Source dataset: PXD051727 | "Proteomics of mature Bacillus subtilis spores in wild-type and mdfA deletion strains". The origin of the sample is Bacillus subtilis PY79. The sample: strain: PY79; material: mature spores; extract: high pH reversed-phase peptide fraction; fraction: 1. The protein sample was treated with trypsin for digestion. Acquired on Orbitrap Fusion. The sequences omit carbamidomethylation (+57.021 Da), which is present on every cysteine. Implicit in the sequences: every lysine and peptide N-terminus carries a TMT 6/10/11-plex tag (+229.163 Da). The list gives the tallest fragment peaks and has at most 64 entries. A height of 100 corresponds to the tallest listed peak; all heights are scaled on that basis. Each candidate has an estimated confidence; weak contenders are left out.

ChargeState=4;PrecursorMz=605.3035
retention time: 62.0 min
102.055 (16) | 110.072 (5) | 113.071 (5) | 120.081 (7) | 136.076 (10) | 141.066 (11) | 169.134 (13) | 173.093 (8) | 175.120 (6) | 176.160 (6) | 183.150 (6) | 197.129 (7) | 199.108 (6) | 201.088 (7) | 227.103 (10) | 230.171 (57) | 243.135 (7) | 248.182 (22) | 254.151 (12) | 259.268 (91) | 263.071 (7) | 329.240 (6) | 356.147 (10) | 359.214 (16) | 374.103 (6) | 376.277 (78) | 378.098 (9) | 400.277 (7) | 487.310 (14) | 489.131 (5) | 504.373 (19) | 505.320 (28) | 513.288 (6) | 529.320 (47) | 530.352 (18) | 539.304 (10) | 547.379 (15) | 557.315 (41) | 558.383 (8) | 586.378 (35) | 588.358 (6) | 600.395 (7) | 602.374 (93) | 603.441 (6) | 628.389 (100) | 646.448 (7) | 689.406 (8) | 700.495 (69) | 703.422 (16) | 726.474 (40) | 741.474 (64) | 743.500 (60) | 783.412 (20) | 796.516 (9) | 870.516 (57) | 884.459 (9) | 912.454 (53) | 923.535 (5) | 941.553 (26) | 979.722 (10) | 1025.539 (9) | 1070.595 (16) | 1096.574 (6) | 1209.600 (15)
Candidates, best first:
1. EPTPEEIAEDM(+15.99)DLTPEK	99%
Monoisotopic mass: 2417.1925 Da; Mass error: -3.2 ppm; Explained intensity: 38%; Cleavages seen: 10 of 16; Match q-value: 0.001; Protein match: RNA polymerase sigma factor SigA (sigA, P06224); Observed mass: 2417.185 Da; Order not shown by the fragments: P2-T3, P4-E5, E9-L13
Annotated peaks:
E immonium 102.055
cleaved tag 230.171
internal PEE 356.147
b1 359.214
y1 376.277
internal DM(+15.99)D 378.098
y2-H2O 487.310
y2 505.320
a3 529.320
b3-H2O 539.304
b3 557.315
y3 602.374
y4 703.422
b5 783.412
a6 884.459
b6 912.454
b7 1025.539
b8 1096.574